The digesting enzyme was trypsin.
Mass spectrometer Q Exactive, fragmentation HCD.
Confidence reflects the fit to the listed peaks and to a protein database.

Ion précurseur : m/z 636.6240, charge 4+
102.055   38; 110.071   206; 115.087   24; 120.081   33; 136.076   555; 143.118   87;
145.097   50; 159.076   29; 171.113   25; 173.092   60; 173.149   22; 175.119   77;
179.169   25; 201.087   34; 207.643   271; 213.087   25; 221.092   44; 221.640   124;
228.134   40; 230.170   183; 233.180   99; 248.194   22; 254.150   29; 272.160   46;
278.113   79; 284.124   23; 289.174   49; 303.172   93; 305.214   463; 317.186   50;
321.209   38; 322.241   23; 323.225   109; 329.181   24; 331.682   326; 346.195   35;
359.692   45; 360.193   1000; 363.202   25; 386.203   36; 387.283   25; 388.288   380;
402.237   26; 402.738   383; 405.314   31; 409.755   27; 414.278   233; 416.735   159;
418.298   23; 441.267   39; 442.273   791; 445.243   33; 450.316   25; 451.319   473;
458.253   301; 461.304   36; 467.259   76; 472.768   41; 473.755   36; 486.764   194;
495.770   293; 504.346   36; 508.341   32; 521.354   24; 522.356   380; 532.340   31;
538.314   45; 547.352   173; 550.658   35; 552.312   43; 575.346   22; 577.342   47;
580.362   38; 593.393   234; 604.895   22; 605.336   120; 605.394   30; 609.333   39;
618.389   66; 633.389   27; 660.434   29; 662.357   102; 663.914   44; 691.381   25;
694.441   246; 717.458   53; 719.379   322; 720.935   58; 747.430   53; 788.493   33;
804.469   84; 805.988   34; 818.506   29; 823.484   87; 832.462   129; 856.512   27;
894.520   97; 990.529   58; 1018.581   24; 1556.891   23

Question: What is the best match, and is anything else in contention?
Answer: [TMTpro]-HYGGLTGLNK[TMTpro]AETAAK[TMTpro] - 0.99

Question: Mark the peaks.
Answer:
- 360.19: b4 2+
- 442.27: b1
- 136.08: Imm-Y
- 451.32: y1
- 305.21: whole tag
- 522.36: y2
- 331.68: b3 2+
- 719.38: b4
- 458.25: b6-H2O 2+
- 495.77: b7 2+
- 694.44: y4
- 593.39: y3
- 414.28: a1
- 110.07: Imm-H
- 486.76: b7-H2O 2+
- 547.35: int(NK[TMTpro])
- 416.74: b5 2+
- 832.46: b5
- 221.64: b1 2+
- 605.34: b2
- 662.36: b3
- 894.52: y6
- 303.17: b2 2+
- 143.12: int(GL-CO)
- 823.48: y5
- 804.47: a5
- 278.11: int(YGG)
- 467.26: b6 2+
- 618.39: int(NK[TMTpro]A)
- 173.09: int(TA)
- 720.94: y8 2+
- 990.53: b7
- 717.46: int(GLNK[TMTpro])
- 747.43: int(NK[TMTpro]AE)
- 145.10: int(TA-CO)
- 577.34: a2
- 272.16: int(GLT)
- 663.91: y7 2+
- 221.09: int(YG)
- 552.31: b8 2+
- 228.13: int(LN)
- 609.33: b9 2+
- 102.06: Imm-E
- 504.35: y2-H2O
- 386.20: int(TGLN)
- 550.66: b10 3+
- 201.09: int(AE)
- 805.99: y10 2+
- 159.08: int(TG)
- 254.15: int(GLT-H2O)
- 660.43: int(LNK[TMTpro])
- 633.39: int(K[TMTpro]AE)
- 856.51: y11 2+
- 171.11: int(GL)
- 691.38: a4
- 329.18: int(GGLT)

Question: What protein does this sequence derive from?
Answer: Phosphoglycerate mutase 2 (PGAM2, P15259), residues 91 to 106; number of other genes with the same peptide: 2.